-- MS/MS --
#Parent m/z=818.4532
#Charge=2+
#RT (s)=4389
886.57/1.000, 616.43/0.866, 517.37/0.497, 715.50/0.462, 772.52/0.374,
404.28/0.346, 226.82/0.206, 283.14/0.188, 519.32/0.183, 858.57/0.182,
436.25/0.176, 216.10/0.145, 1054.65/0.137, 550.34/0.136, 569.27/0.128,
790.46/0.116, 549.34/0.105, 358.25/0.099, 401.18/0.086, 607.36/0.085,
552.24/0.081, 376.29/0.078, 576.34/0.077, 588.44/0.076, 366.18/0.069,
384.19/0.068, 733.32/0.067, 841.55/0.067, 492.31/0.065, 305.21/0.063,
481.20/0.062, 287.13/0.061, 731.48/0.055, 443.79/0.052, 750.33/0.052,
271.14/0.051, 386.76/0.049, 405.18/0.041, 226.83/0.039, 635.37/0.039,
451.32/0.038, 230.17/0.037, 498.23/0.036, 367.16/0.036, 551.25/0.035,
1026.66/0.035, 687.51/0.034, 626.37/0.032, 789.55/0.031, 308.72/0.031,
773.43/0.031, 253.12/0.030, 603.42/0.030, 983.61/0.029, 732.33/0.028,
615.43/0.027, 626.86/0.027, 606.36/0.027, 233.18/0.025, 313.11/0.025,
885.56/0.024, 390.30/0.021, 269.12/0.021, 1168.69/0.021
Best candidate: [TMTpro]-VLVVGNPANTNAY, 0.99
Modified residues: a TMTpro tag on the N-terminus
Precursor error: -2.1 ppm
Explained intensity: 70%
Cleavage: one end was not made by the enzyme
Residues the ladder does not order: A12-Y13
Peak identities: y2 = 253.12 | y3 = 367.16 | y7 = 750.33 | b1 = 404.28 | b2 = 517.37 | b3 = 616.43 | b4 = 715.50 | b5 = 772.52 | b6 = 886.57 | b7 = 983.61 | b8 = 1054.65 | b9 = 1168.69 | y7-H2O = 732.33 | y7-NH3 = 733.32 | a1 = 376.29 | a3 = 588.44 | a4 = 687.51 | a6 = 858.57 | a8 = 1026.66 | internal NT = 216.10 | internal GNP = 269.12 | internal VGN = 271.14 | internal NPA = 283.14 | internal ANT = 287.13 | internal PANT = 384.19 | internal ANTN = 401.18 | internal PANTN = 498.23 | internal PANTNA = 569.27 | intact tag = 305.21

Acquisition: Protease for the digest: trypsin. Analysis was carried out on Orbitrap Fusion Lumos.